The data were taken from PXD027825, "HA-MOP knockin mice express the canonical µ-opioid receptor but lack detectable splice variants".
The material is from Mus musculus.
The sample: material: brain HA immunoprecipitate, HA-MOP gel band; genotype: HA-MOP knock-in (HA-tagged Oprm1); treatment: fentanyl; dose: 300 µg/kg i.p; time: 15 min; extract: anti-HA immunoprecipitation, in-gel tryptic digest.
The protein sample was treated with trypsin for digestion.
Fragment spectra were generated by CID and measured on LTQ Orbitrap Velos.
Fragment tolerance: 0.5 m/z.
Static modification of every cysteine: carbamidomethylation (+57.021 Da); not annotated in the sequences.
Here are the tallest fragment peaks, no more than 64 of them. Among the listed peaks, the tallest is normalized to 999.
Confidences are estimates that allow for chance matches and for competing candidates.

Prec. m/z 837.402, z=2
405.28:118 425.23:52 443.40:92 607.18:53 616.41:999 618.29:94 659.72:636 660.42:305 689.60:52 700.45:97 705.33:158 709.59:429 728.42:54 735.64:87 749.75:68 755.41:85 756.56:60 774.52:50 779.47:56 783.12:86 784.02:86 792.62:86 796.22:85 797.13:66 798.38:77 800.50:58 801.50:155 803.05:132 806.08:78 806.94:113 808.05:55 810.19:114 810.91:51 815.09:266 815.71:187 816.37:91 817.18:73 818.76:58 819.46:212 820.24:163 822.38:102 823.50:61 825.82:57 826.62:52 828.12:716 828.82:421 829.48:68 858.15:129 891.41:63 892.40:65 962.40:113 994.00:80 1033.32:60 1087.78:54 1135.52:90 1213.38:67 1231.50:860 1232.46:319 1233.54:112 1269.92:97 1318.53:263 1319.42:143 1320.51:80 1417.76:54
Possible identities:
- LE[+14.0157]VSPGDEQSNVETR: 85%
PTMs: methylation on E2 | Share of listed intensity explained: 53% | Bond coverage: 7 of 14 | Protein: Guanine nucleotide-binding protein-like 3 (Gnl3, Q8CI11) | Residues: 92-106 | Species: Mus musculus
Peaks accounted for:
405.28 118 y(3)
425.23 52 b(4)-H2O
443.40 92 b(4)
607.18 53 unassigned
616.41 999 y(11)++
618.29 94 y(5)
659.72 636 y(12)++
660.42 305 unassigned
689.60 52 unassigned
700.45 97 y(13)-H2O++
705.33 158 y(6)
709.59 429 y(13)++
728.42 54 unassigned
735.64 87 unassigned
749.75 68 unassigned
755.41 85 unassigned
756.56 60 unassigned
774.52 50 unassigned
779.47 56 unassigned
783.12 86 unassigned
784.02 86 unassigned
792.62 86 unassigned
796.22 85 unassigned
797.13 66 unassigned
798.38 77 unassigned
800.50 58 unassigned
801.50 155 unassigned
803.05 132 unassigned
806.08 78 unassigned
806.94 113 unassigned
808.05 55 unassigned
810.19 114 unassigned
810.91 51 unassigned
815.09 266 unassigned
815.71 187 unassigned
816.37 91 y(7)-NH3
817.18 73 unassigned
818.76 58 unassigned
819.46 212 unassigned
820.24 163 unassigned
822.38 102 unassigned
823.50 61 unassigned
825.82 57 unassigned
826.62 52 unassigned
828.12 716 prec-H2O++
828.82 421 unassigned
829.48 68 unassigned
858.15 129 unassigned
891.41 63 unassigned
892.40 65 unassigned
962.40 113 y(8)
994.00 80 unassigned
1033.32 60 unassigned
1087.78 54 unassigned
1135.52 90 unassigned
1213.38 67 unassigned
1231.50 860 y(11)
1232.46 319 y(11) 13C
1233.54 112 unassigned
1269.92 97 unassigned
1318.53 263 y(12)
1319.42 143 y(12) 13C
1320.51 80 unassigned
1417.76 54 y(13)